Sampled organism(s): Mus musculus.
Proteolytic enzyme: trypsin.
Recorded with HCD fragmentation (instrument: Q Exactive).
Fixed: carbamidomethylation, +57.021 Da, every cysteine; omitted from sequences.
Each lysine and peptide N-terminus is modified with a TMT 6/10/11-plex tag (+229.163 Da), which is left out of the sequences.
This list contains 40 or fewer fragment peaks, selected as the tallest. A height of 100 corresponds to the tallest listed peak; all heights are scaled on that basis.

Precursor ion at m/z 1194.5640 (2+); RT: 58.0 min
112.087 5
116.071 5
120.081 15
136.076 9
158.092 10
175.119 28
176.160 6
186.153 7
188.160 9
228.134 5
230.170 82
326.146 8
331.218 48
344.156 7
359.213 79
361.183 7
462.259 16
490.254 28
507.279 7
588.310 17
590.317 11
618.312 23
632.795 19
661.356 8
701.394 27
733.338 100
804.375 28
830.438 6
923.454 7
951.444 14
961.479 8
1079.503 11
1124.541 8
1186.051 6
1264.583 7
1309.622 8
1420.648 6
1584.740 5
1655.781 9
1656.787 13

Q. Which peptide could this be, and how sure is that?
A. EMQDAFQNAYMELGGLGER [high, 99%]

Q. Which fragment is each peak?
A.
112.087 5 imm R-NH3
116.071 5 ?
120.081 15 imm F
136.076 9 imm Y
158.092 10 y1-NH3
175.119 28 y1
176.160 6 ?
186.153 7 ?
188.160 9 ?
228.134 5 int LGG
230.170 82 intact tag
326.146 8 ?
331.218 48 a1
344.156 7 y3-NH3
359.213 79 b1
361.183 7 y3
462.259 16 a2
490.254 28 b2
507.279 7 ?
588.310 17 y6
590.317 11 a3
618.312 23 b3
632.795 19 ?
661.356 8 ?
701.394 27 y7
733.338 100 b4
804.375 28 b5
830.438 6 y8
923.454 7 a6
951.444 14 b6
961.479 8 y9
1079.503 11 b7
1124.541 8 y10
1186.051 6 precursor-NH3++
1264.583 7 b9
1309.622 8 y12
1420.648 6 y13-NH3
1584.740 5 y14
1655.781 9 y15
1656.787 13 y15 iso1

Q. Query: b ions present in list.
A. b1, b2, b3, b4, b5, b6, b7 and b9.